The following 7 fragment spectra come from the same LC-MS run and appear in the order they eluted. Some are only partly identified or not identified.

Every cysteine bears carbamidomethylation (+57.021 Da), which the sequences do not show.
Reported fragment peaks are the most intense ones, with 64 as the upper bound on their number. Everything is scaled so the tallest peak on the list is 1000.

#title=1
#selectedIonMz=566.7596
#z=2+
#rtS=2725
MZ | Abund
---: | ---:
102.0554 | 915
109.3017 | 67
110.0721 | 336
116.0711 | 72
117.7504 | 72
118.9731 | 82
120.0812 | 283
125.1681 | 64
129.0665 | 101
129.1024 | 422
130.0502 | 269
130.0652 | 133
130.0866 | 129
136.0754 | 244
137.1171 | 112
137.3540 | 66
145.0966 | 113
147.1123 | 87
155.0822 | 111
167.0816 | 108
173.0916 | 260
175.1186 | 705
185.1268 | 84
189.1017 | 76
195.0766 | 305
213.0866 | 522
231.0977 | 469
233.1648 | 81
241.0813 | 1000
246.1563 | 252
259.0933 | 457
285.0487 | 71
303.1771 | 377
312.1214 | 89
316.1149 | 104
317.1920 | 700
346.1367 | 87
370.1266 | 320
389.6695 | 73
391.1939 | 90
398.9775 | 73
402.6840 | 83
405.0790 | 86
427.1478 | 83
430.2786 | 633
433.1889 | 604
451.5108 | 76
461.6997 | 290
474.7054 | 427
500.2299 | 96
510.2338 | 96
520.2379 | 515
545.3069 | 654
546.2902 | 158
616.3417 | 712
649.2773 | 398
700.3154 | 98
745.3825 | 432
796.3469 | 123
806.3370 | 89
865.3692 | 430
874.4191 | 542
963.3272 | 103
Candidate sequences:
1) EQ[Deamidated]EEADIAAR (99%)
Modified residues: deamidation on Q2 | Chemical formula: C45H73N13O21 | Error: +0.2 ppm | Source protein: Sorbin and SH3 domain-containing protein 1 (SORBS1, Q9BX66) | Neutral mass: 1131.505 Da
Ion assignments: a1 (102.0554), y1 (175.1186), internal IA (185.1268), a2 (231.0977), b2-H2O (241.0813), y2 (246.1563), b2 (259.0933), internal EAD (316.1149), y3 (317.1920), b3-H2O (370.1266), y4 (430.2786), y5 (545.3069), y6 (616.3417), y7 (745.3825), y8 (874.4191)

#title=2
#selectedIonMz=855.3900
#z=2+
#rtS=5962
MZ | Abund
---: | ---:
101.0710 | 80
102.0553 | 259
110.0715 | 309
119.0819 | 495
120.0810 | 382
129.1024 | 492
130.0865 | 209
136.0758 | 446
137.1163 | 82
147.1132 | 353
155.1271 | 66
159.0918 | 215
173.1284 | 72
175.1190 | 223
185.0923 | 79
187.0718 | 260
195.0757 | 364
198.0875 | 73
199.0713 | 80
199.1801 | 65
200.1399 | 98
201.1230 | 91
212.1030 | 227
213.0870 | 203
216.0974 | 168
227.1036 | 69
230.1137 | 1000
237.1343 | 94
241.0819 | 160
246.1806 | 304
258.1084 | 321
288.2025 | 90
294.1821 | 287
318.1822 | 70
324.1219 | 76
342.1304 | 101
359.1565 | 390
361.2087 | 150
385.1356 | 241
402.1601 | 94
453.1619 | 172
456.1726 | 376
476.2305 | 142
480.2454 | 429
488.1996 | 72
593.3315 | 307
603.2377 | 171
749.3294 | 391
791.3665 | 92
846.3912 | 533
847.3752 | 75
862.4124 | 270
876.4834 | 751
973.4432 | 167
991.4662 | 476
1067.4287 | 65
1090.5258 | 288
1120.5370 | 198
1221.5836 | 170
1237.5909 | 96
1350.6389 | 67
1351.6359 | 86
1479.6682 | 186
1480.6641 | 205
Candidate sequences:
1) TQEETEDPSVIGEFK isolated at M+1 (90%)
Modified residues: none | Chemical formula: C73H113N17O30 | Source protein: Dysferlin (DYSF, O75923) | Neutral mass: 1708.765 Da (M+1 peak)
Ion assignments: imm(Q) (101.0710), imm(E) (102.0553), imm(F) (120.0810), y1-H2O (129.1024), y1-NH3 (130.0865), y1 (147.1132), internal PS (185.0923), internal GE (187.0718), b2-H2O (212.1030), b2-NH3 (213.0870), b2 (230.1137), internal QE (258.1084), y2 (294.1821), b3-NH3 (342.1304), b3 (359.1565), y4 (480.2454), b4 (488.1996), y5 (593.3315), parent-NH3²⁺ (846.3912), y8 (876.4834), y12 (1350.6389), y12 isotope (1351.6359), y13 (1479.6682), y13 isotope (1480.6641)

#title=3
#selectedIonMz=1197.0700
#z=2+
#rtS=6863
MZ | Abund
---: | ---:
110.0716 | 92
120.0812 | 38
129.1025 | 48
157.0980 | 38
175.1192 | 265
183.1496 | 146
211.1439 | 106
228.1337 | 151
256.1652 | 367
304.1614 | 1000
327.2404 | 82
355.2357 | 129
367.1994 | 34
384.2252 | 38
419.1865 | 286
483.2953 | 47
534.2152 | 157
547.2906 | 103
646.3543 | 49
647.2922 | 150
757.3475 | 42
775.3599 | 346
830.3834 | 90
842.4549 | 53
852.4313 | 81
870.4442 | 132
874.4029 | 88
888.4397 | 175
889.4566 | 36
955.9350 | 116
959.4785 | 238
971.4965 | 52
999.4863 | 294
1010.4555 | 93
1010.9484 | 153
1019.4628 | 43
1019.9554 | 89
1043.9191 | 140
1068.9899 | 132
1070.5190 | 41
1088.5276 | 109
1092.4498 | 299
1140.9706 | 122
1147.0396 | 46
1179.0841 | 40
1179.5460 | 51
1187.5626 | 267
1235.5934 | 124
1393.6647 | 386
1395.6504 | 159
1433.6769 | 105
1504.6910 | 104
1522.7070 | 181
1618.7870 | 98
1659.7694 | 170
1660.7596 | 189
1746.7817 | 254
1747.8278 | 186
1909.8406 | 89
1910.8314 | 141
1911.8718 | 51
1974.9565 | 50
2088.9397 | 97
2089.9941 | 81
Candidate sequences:
1) VGVVQYSHEGTFEAIQLDDER isolated at M+1 (90%)
Modified residues: none | Chemical formula: C104H158N28O37 | Source protein: Collagen alpha-2(VI) chain (COL6A2, P12110) | Neutral mass: 2392.125 Da (M+1 peak)
Ion assignments: imm(H) (110.0716), imm(F) (120.0812), a2 (129.1025), b2 (157.0980), y1 (175.1192), internal VQ (228.1337), b3 (256.1652), y2 (304.1614), a4 (327.2404), b4 (355.2357), internal GVVQ (384.2252), y3 (419.1865), b5 (483.2953), y4 (534.2152), b6 (646.3543), y5 (647.2922), y6-H2O (757.3475), y6 (775.3599), y14²⁺ (830.3834), a8 (842.4549), b8-H2O (852.4313), b8 (870.4442), y7 (888.4397), y8 (959.4785), a9 (971.4965), b9 (999.4863), y17-H2O²⁺ (1010.4555), y17-NH3²⁺ (1010.9484), y17²⁺ (1019.4628), y17²⁺ isotope (1019.9554), y18²⁺ (1068.9899), y9-H2O (1070.5190), y9 (1088.5276), y20²⁺ (1147.0396), parent-H2O²⁺ (1187.5626), y10 (1235.5934), y12 (1393.6647), b13 (1433.6769), b14 (1504.6910), y13 (1522.7070), y14 (1659.7694), y14 isotope (1660.7596), y15 (1746.7817), y16 (1909.8406), y16 isotope (1910.8314)

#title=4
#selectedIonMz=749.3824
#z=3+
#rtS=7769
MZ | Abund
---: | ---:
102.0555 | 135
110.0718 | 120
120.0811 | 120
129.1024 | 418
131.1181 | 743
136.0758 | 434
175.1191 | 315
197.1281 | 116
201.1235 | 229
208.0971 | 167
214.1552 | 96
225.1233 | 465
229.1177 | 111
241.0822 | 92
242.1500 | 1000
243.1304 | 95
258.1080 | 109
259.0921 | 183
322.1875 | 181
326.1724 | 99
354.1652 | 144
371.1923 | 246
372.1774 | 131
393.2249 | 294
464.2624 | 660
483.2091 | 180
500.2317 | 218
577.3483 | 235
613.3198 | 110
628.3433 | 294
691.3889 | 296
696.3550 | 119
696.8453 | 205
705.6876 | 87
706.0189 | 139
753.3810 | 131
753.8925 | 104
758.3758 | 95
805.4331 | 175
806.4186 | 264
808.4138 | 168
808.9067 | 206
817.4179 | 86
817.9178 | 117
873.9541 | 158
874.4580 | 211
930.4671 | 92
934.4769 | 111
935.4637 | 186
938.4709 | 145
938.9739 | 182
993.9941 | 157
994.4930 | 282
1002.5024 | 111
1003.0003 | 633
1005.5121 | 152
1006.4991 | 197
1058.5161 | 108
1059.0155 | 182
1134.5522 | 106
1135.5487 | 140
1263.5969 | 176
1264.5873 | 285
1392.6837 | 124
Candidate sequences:
1) LQEEIQLKEEAEN[Deamidated]NLAAFR (90%)
2) LQEEIQ[Deamidated]LKEEAENNLAAFR (5%)
Modified residues: deamidation on N13 | Chemical formula: C97H156N26O35 | Error: +1.2 ppm | Source protein: Desmin (DES, P17661) | Neutral mass: 2245.125 Da
Ion assignments (best match): imm(E) (102.0555), imm(F) (120.0811), y1 (175.1191), a2 (214.1552), b2-NH3 (225.1233), internal EE-H2O (241.0822), b2 (242.1500), internal QE (258.1080), internal EE (259.0921), y2 (322.1875), b3-NH3 (354.1652), b3 (371.1923), internal EEI (372.1774), y3 (393.2249), y4 (464.2624), b4-NH3 (483.2091), b4 (500.2317), y5 (577.3483), b5 (613.3198), y6 (691.3889), y12²⁺ (696.8453), y13²⁺ (753.3810), y7 (806.4186), y14-H2O²⁺ (808.4138), y14-NH3²⁺ (808.9067), y14²⁺ (817.4179), y14²⁺ isotope (817.9178), y15²⁺ (873.9541), y15²⁺ isotope (874.4580), y8 (935.4637), y16²⁺ (938.4709), y16²⁺ isotope (938.9739), y17-H2O²⁺ (993.9941), y17-NH3²⁺ (994.4930), y17²⁺ (1003.0003), y9 (1006.4991), y18-NH3²⁺ (1058.5161), y18-NH3²⁺ isotope (1059.0155), y10 (1135.5487), y11 (1264.5873), y12 (1392.6837)

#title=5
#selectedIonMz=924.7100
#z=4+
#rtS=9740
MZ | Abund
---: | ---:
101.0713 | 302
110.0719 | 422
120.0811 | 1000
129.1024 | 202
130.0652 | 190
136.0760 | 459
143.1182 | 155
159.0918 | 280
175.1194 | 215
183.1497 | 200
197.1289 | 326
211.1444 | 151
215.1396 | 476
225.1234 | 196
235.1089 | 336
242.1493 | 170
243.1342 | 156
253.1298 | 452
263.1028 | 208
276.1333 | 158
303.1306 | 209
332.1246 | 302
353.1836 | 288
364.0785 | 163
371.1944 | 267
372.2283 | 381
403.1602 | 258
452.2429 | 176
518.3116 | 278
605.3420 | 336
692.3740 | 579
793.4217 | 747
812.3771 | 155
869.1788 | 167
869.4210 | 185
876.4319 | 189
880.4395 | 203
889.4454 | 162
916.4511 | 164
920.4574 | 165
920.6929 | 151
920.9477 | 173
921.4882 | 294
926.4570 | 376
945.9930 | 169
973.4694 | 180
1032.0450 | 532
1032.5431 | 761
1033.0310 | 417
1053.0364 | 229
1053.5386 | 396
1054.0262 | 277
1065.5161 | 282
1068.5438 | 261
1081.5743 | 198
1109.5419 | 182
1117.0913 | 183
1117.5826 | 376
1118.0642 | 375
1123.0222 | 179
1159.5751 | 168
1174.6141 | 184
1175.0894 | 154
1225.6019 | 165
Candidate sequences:
1) ELQVLHIDFLNQDNAVSHHTWEFQTSSPVFR isolated at M+1 (80%)
2) ELQVLHIDFLN[Deamidated]QDNAVSHHTWEFQTSSPVFR (5%)
3) something else (15%)
Source protein: Protein-glutamine gamma-glutamyltransferase 4 (TGM4, P49221) | Neutral mass: 3694.811 Da (M+1 peak)
Ion assignments (best match): imm(Q) (101.0713), imm(H) (110.0719), imm(F) (120.0811), imm(W) (159.0918), y1 (175.1194), a2 (215.1396), b2-H2O (225.1234), b2 (243.1342), b3-H2O (353.1836), b3 (371.1944), y4 (518.3116), y5 (605.3420), y6 (692.3740), y7 (793.4217), b22³⁺ (876.4319), y23³⁺ (916.4511), y8 (921.4882), y18²⁺ (1065.5161), y9 (1068.5438), y19²⁺ (1123.0222)

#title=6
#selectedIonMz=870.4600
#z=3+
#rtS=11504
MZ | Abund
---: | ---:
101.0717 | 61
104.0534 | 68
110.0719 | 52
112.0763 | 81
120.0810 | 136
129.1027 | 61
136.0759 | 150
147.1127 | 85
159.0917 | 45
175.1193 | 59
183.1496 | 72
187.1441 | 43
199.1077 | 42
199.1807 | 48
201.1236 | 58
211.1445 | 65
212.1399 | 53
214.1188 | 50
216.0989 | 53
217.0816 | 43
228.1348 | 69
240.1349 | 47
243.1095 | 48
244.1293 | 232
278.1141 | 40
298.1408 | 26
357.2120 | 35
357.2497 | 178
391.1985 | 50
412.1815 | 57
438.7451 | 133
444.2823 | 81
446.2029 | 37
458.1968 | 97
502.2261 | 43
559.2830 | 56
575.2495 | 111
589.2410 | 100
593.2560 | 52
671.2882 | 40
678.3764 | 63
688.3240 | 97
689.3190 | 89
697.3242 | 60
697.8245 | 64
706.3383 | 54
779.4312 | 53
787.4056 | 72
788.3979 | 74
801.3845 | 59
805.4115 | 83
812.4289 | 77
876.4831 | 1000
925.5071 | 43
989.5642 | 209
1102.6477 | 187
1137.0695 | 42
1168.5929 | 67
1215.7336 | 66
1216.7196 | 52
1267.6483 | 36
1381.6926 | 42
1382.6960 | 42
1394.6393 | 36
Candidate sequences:
1) ESVNYLVSQQNMLLIPTSFSPLK isolated at M+1 (80%)
2) something else (20%)
Neutral mass: 2608.358 Da (M+1 peak)
Ion assignments: imm(Q) (101.0717), imm(M) (104.0534), imm(F) (120.0810), y1-H2O (129.1027), imm(Y) (136.0759), y1 (147.1127), internal IP-CO (183.1496), internal PT (199.1077), internal IP (211.1445), internal VN (214.1188), internal SQ (216.0989), b2 (217.0816), internal QN (243.1095), internal NY (278.1141), b3-H2O (298.1408), y3 (357.2497), internal NYL (391.1985), b4-H2O (412.1815), y8²⁺ (438.7451), y4 (444.2823), internal SQQN (458.1968), b5-H2O (575.2495), b5 (593.2560), y6 (678.3764), b6-H2O (688.3240), b6-NH3 (689.3190), b6 (706.3383), y7 (779.4312), b7-H2O (787.4056), b7 (805.4115), y8 (876.4831), y9 (989.5642), y10 (1102.6477), y11 (1215.7336)

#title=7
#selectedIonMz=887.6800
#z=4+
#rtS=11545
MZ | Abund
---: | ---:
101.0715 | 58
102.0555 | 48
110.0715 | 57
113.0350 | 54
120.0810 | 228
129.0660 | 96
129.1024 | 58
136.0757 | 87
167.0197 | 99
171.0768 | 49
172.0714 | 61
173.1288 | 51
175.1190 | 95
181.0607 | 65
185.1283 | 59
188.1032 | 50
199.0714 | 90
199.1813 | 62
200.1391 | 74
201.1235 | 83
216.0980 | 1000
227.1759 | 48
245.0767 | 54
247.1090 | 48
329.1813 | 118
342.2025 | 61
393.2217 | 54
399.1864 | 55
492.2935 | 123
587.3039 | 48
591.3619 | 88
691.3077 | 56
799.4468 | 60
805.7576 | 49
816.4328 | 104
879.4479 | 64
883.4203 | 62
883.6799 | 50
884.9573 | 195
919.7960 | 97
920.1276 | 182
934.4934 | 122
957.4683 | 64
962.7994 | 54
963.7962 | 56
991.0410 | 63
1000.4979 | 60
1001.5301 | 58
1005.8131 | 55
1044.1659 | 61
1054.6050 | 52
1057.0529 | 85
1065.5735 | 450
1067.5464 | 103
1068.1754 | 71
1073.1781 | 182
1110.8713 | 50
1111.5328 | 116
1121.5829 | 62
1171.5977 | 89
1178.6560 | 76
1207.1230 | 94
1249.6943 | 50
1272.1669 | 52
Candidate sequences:
1) TNISDEESEQATEMLVHNAQNLM[Oxidation]QSVKETVR (45%)
2) TNISDEESEQATEM[Oxidation]LVHNAQNLMQSVKETVR (15%)
3) something else (40%)
Neutral mass: 3546.691 Da
Ion assignments (best match): imm(Q) (101.0715), imm(E) (102.0555), imm(H) (110.0715), y1 (175.1190), a2 (188.1032), b2-NH3 (199.0714), b2 (216.0980), b3 (329.1813), b4-NH3 (399.1864), parent-NH3⁴⁺ (883.4203), y29³⁺ (1111.5328)

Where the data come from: The sample analysed here came from Homo sapiens. Sample details: material: prostate tissue, FFPE radical prostatectomy; method: Super-SILAC spike-in standard, Q Exactive; extract: whole cell protein extract, FASP digest, SAX fractionation. Digestion protease: trypsin. Which fragmentation method? HCD.